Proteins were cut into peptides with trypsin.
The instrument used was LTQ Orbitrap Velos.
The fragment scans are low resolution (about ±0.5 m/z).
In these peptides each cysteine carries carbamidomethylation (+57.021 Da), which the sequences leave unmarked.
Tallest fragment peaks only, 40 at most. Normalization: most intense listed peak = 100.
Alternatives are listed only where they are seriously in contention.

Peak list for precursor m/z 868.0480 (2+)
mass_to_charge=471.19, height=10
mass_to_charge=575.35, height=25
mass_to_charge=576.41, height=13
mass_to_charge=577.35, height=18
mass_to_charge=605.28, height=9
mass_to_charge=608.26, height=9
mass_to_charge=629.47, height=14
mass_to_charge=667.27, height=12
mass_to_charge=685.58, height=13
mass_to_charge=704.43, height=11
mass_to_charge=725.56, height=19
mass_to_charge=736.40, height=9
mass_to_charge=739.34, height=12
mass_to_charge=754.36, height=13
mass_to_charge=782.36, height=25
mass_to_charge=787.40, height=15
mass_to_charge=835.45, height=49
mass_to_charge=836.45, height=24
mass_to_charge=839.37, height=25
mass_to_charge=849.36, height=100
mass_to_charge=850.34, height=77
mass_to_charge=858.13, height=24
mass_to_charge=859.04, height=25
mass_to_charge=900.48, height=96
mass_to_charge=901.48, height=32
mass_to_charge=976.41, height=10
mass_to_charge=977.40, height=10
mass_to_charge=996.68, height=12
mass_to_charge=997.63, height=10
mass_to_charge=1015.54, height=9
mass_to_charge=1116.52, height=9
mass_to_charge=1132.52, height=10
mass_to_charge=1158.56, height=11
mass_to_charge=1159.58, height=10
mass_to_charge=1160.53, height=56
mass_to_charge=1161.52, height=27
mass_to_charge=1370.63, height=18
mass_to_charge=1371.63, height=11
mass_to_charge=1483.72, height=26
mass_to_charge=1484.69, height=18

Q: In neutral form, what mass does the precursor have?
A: Subtract 1.00728 from the m/z and multiply the result by 2: 1734.081 Da.

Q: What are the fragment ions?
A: 575.35 [y(5)] | 835.45 [y(7) +PY] | 1158.56 [y(10) +PLI] | 577.35 [b(5)] | 787.40 [b(7) +PL] | 900.48 [b(8) +I] | 1160.53 [b(10) +PY] | 629.47 [b(11)^2 +P] | 1370.63 [b(12) +L] | 1483.72 [b(13) +I] | 859.04 [precursor-H2O^2] | 576.41 [y(5)+i] | 836.45 [y(7)+i] | 901.48 [b(8)+i] | 1159.58 [y(10)+i] | 1161.52 [b(10)+i] | 1371.63 [b(12)+i] | 1484.69 [b(13)+i]

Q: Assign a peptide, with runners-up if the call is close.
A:
#1 R[Label:13C(6)]FPVAPLIPYPLITK[Label:2H(4)]: 99%

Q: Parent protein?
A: RNA-binding protein 25 (RBM25, P49756), residues 247 to 261.